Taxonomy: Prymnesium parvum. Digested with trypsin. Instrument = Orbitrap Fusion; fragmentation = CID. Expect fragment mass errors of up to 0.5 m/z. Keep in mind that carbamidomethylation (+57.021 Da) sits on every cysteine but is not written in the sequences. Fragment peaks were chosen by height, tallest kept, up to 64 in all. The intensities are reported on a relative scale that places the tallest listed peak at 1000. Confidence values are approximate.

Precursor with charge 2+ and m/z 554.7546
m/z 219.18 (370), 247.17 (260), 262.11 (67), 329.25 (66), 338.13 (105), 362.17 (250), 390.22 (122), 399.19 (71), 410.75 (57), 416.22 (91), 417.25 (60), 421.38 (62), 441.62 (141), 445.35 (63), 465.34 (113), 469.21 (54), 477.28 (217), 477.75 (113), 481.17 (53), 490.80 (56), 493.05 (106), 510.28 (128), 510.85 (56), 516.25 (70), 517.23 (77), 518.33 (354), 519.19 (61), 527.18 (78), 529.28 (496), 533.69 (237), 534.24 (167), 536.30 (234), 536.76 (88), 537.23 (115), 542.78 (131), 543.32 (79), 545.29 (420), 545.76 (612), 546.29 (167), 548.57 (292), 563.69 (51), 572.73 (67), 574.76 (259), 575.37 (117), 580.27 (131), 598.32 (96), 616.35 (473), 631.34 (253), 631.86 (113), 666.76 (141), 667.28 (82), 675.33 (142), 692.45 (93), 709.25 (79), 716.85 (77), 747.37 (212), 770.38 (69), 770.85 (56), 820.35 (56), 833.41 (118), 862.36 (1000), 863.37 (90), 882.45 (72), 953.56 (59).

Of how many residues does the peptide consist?
9 residues in total.

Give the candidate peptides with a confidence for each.
FVDMSPEQR - 99%

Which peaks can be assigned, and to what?
219.18: a2
247.17: b2
362.17: b3
481.17: y8^2+
529.28: y4
545.76: parent-18^2+
580.27: b5
598.32: y5-18
616.35: y5
747.37: y6
862.36: y7
863.37: y7 isotope

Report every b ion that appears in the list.
b2, b3 and b5.

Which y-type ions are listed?
y4, y5, y6, y7 and y8.

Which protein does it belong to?
Uncharacterized protein (AB1Y20_018625, A0AB34JNS2), residues 594 to 602.

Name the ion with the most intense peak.
m/z 862.36 is y7: the last 7 residues (DMSPEQR), charge 1+.